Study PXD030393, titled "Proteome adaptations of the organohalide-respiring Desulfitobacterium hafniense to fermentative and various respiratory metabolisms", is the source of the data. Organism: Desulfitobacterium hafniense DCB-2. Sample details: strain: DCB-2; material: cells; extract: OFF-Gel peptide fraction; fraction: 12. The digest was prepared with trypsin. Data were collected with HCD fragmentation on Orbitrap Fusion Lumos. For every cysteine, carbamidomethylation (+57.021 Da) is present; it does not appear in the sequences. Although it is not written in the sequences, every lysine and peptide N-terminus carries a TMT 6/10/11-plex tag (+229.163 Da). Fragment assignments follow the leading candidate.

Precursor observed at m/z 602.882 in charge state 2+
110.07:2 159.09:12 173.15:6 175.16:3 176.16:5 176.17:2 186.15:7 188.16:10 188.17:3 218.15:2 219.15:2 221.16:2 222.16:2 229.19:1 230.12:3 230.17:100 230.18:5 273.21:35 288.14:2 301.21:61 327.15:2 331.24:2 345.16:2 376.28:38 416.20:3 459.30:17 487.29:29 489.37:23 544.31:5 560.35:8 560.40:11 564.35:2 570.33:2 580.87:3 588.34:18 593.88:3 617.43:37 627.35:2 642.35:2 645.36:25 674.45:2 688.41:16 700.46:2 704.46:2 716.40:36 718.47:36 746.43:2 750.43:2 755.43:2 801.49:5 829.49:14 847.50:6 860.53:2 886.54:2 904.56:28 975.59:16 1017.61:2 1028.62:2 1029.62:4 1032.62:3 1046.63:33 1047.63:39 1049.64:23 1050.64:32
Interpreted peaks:
mz,ion
376.28,y1 +K
489.37,y2 +L
560.40,y3 +A
617.43,y4 +G
718.47,y5 +T
904.56,y6 +W
301.21,b1 +A
487.29,b2 +W
588.34,b3 +T
645.36,b4 +G
716.40,b5 +A
829.49,b6 +L
700.46,y5-H2O
886.54,y6-H2O
570.33,b3-H2O
627.35,b4-H2O
273.21,a1
459.30,a2
560.35,a3
688.41,a5
801.49,a6
593.88,precursor-H2O²⁺
230.12,internal TGA
288.14,internal WT
327.15,internal WTG-H2O
345.16,internal WTG
416.20,internal WTGA
159.09,imm W
230.17,cleaved tag
What it could be:
* AWTGALK [very strong, 99%]
Formula: C51[13C]8H95N11[15N]2O13
Matched intensity: 71%
Backbone bonds with an ion: 6 of 6
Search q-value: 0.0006
From protein: Isocitrate dehydrogenase [NADP] (Dhaf_1523, B8FP50)
Protein positions: 332-338
Protein's organism: Desulfitobacterium hafniense
Observed mass: 1203.749 Da
Cleavage: one end was not made by the enzyme
Order taken from the database: none